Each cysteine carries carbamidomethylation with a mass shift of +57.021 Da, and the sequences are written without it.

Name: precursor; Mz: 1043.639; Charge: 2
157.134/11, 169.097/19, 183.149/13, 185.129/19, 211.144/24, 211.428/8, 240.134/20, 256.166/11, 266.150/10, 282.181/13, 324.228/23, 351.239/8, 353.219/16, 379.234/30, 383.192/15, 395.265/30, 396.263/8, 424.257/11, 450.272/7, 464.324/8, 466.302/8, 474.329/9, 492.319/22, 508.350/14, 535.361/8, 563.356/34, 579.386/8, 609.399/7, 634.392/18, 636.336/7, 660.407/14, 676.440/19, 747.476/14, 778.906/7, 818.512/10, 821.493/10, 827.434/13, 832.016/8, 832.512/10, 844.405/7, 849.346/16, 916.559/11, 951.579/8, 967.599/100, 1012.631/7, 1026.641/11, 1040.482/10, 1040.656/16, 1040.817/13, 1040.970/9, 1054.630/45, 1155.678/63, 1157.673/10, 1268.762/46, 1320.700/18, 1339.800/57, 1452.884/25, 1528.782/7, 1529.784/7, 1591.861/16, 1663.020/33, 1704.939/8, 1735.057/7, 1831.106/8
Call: AIAPAPLLALTSPPLWTLIK (prob. 99%)
Chemical formula: C102H168N22O24 | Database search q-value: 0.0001 | Species: Synechocystis sp. | Order not fixed by the main ion series: A1-I2, P6-L7, P13-L15, T17-K20
Peak identities:
157.134/11 (a2), 169.097/19 (internal AP), 183.149/13 (internal PL-CO), 185.129/19 (b2), 211.144/24 (internal PL), 211.428/8 (?), 240.134/20 (internal APA), 256.166/11 (b3), 266.150/10 (internal PAP), 282.181/13 (internal IAP), 324.228/23 (internal PLL), 351.239/8 (?), 353.219/16 (b4), 379.234/30 (internal PAPL), 383.192/15 (internal TSPP), 395.265/30 (internal APLL), 396.263/8 (a5), 424.257/11 (b5), 450.272/7 (?), 464.324/8 (?), 466.302/8 (?), 474.329/9 (y4), 492.319/22 (internal PAPLL), 508.350/14 (internal PLLAL), 535.361/8 (?), 563.356/34 (internal PAPLLA), 579.386/8 (?), 609.399/7 (internal PLLALT), 634.392/18 (b7), 636.336/7 (?), 660.407/14 (y5), 676.440/19 (?), 747.476/14 (b8), 778.906/7 (?), 818.512/10 (b9), 821.493/10 (?), 827.434/13 (?), 832.016/8 (y15++), 832.512/10 (y15++ iso1), 844.405/7 (?), 849.346/16 (?), 916.559/11 (?), 951.579/8 (y18++), 967.599/100 (y8), 1012.631/7 (?), 1026.641/11 (?), 1040.482/10 (?), 1040.656/16 (?), 1040.817/13 (?), 1040.970/9 (?), 1054.630/45 (y9), 1155.678/63 (y10), 1157.673/10 (?), 1268.762/46 (y11), 1320.700/18 (?), 1339.800/57 (y12), 1452.884/25 (y13), 1528.782/7 (?), 1529.784/7 (?), 1591.861/16 (?), 1663.020/33 (y15), 1704.939/8 (?), 1735.057/7 (?), 1831.106/8 (y17)

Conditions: The sample derives from Synechocystis sp. PCC 6803 substr. GT-I. Experimental condition: strain: PCC 6803 substrain GT-I; material: cells; medium: BG-11; setting: turbidostat photobioreactor, artificial day-night light regime, 7% CO2. Enzyme used for proteolysis: trypsin. Mass spectrometer Q Exactive HF, fragmentation HCD.